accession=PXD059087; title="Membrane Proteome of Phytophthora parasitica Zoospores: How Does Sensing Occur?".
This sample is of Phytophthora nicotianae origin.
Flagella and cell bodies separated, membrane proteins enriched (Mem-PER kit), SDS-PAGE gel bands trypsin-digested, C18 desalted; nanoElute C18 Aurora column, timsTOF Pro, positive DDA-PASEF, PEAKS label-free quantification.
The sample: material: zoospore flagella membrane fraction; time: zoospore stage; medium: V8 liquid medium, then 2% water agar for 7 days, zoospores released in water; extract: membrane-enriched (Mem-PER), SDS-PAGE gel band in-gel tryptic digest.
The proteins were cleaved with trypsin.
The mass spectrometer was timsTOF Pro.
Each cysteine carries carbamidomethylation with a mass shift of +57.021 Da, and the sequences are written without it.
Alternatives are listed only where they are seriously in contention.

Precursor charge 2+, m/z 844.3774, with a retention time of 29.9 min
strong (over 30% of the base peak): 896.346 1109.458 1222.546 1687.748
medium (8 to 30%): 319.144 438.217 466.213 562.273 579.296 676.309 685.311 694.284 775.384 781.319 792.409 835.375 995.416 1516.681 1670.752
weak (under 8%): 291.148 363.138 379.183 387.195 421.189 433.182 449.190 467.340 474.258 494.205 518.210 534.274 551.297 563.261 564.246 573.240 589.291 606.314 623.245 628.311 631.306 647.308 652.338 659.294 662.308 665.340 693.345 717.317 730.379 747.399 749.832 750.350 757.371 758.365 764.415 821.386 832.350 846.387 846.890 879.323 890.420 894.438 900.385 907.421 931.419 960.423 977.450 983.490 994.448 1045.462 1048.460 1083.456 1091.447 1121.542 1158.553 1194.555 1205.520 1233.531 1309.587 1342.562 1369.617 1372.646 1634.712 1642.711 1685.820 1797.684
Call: GNFFINVDSAEDGM[Oxidation]R (confidence 0.99)
Formula: C71H106N20O26S; Theoretical neutral mass: 1686.7308 Da; Explained intensity: 83%; Order not shown by the fragments: G1-N2, G13-R15
Peak labels: a3 = 291.148 | b3 = 319.144 | y3 = 379.183 | a4 = 438.217 | b4-NH3 = 449.190 | b4 = 466.213 | y4 = 494.205 | a5 = 551.297 | b5-NH3 = 562.273 | b5 = 579.296 | y5 = 623.245 | a6 = 665.340 | b6-NH3 = 676.309 | y12^2+ = 685.311 | b6 = 693.345 | y6 = 694.284 | y7-CH4SO = 717.317 | y13-H2O^2+ = 749.832 | a7 = 764.415 | b7-NH3 = 775.384 | y7 = 781.319 | b7 = 792.409 | y8-CH4SO = 832.350 | prec-H2O^2+ = 835.375 | y8-NH3 = 879.323 | b8-NH3 = 890.420 | y8 = 896.346 | y9-CH4SO = 931.419 | b9-NH3 = 977.450 | y9 = 995.416 | y10-CH4SO = 1045.462 | y10-H2O = 1091.447 | y10 = 1109.458 | y11-CH4SO = 1158.553 | b11 = 1194.555 | y11-NH3 = 1205.520 | y11 = 1222.546 | b12 = 1309.587 | y12 = 1369.617 | y13 = 1516.681 | prec = 1687.748